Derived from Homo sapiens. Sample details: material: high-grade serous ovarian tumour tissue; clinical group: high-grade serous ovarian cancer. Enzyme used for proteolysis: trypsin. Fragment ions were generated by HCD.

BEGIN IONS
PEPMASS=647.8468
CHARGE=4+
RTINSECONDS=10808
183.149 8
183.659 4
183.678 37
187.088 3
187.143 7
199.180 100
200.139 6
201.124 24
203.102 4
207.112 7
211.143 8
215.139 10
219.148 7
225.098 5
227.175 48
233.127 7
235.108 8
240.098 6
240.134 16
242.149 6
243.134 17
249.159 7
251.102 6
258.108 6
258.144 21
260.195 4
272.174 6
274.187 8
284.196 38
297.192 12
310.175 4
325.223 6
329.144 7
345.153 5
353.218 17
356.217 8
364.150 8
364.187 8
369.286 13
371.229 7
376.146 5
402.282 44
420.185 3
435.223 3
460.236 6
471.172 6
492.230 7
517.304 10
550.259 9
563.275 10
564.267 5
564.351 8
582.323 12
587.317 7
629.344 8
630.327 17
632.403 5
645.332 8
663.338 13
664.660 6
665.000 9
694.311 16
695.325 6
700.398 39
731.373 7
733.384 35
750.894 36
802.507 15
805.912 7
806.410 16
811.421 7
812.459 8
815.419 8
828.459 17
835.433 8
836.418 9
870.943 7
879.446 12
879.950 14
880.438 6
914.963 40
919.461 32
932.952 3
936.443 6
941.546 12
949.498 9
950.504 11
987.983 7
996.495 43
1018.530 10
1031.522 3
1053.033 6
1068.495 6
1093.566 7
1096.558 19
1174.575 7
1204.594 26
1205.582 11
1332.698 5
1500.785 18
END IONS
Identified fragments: 402.282: y3 +VRK; 517.304: y4 +D; 733.384: y6 +SE; 919.461: y7 +W; 460.236: y7(2+); 1018.530: y8 +V; 1204.594: y10 +GE; 1332.698: y11 +K; 1500.785: y13 +PA; 750.894: y13(2+); 879.446: y15(2+) +EQ; 914.963: y16(2+) +A; 996.495: y17(2+) +Y; 664.660: y17(3+); 1053.033: y18(2+) +L; 1096.558: y19(2+) +S; 731.373: y19(3+); 227.175: b2 +LL; 284.196: b3 +G; 805.912: y14-H2O(2+); 806.410: y14-NH3(2+); 987.983: y17-NH3(2+); 199.180: a2; 200.139: internal AK; 201.124: internal IS; 207.112: internal YA-CO; 235.108: internal YA; 240.098: internal EQ-H2O; 240.134: internal GIS-H2O; 258.108: internal EQ; 258.144: internal GIS; 297.192: internal PAK; 329.144: internal AEQ; 364.150: internal YAE; 364.187: internal SLY; 371.229: internal LGIS; 435.223: internal SLYA; 582.323: internal PAKGEV; 665.000: y17(3+) iso1; 879.950: y15(2+) iso1
Match: LLGISLYAEQPAKGEVWSEDVRK (firm)
Mods: none; Chemical formula: C117H186N30O36; Calculated monoisotopic mass: 2587.3646 Da; Mass error: -2.5 ppm; Explained intensity: 58%; Bonds covered: 15 of 22; Protein match: Mitochondrial intermediate peptidase (MIPEP, Q99797); Taxon: Homo sapiens; Residues whose order the peaks leave open: E9-Q10, P11-A12, G14-E15, S18-E19, V21-K23